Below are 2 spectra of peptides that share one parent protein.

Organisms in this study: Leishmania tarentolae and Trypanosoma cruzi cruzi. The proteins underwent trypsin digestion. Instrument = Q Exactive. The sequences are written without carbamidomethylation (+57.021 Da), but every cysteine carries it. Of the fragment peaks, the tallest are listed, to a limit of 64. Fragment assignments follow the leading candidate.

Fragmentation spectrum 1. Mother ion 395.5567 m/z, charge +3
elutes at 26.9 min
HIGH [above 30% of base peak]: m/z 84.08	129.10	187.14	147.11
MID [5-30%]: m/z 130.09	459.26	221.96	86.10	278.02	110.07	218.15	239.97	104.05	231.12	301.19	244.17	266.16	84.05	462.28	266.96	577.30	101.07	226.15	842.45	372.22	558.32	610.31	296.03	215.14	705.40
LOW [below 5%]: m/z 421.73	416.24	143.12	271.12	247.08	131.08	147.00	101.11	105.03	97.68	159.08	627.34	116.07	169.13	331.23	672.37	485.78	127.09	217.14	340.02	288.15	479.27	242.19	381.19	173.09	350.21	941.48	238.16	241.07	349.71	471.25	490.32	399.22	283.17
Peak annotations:
ion	m/z
y1	147.11
y2	244.17
y3	301.19
y4	372.22
y5	459.26
y6	558.32
y7	672.37
b2	288.15
b3	416.24
b5	627.34
b9	941.48
b9^2	471.25
y1-H2O	129.10
y1-NH3	130.09
y2-H2O	226.15
y3-H2O	283.17
b2-NH3	271.12
b3-NH3	399.22
b5-NH3	610.31
K-NH3 immonium	84.08
K immonium	101.11
M immonium	104.05
First choice: MRKPNVSAGPK 0.99
Looks chimeric with: TLKHKDMLAK, 3+, precursor 395.57. Ions: b2 215.14, y2 218.15, y3 331.23, y4 462.28, y5 577.30, y6 705.40

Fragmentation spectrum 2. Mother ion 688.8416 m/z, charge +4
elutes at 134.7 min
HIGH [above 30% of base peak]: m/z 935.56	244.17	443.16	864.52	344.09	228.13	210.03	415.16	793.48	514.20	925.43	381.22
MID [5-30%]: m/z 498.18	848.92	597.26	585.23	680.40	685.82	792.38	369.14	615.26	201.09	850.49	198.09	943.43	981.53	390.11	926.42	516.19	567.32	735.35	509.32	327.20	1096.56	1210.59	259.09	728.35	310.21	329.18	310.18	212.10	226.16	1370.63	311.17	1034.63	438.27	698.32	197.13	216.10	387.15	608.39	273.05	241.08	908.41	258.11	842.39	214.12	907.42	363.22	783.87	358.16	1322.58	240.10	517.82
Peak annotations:
ion	m/z
y2	244.17
y3	381.22
y4	509.32
y5	608.39
y8	850.49
y9	981.53
y10	1096.56
y11	1210.59
y12	1370.63
y12^2	685.82
y13^2	735.35
y14^2	792.38
y15^2	848.92
b3	258.11
b4	387.15
b5	516.19
b6	615.26
b7	728.35
b8	842.39
b9	943.43
y2-H2O	226.16
y3-H2O	363.22
y14-NH3^2	783.87
b3-H2O	240.10
b4-H2O	369.14
b5-H2O	498.18
b6-H2O	597.26
b9-H2O	925.43
b9-NH3	926.42
internal-LNT-H2O	311.17
internal-VLN	327.20
internal-LNT	329.18
internal-EEV	358.16
internal-CND	390.11
First choice: EGAEEVLNTILNVCNDMGNAVKHPK 0.99

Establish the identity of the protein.
Uncharacterized protein (LtaPh_3629800, A0A640KV11, Leishmania tarentolae).

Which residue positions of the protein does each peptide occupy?
EGAEEVLNTILNVCNDMGNAVKHPK (205-229), MRKPNVSAGPK (311-321).

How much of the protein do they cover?
The peptides cover 36 of the 346 residues, i.e. 10%.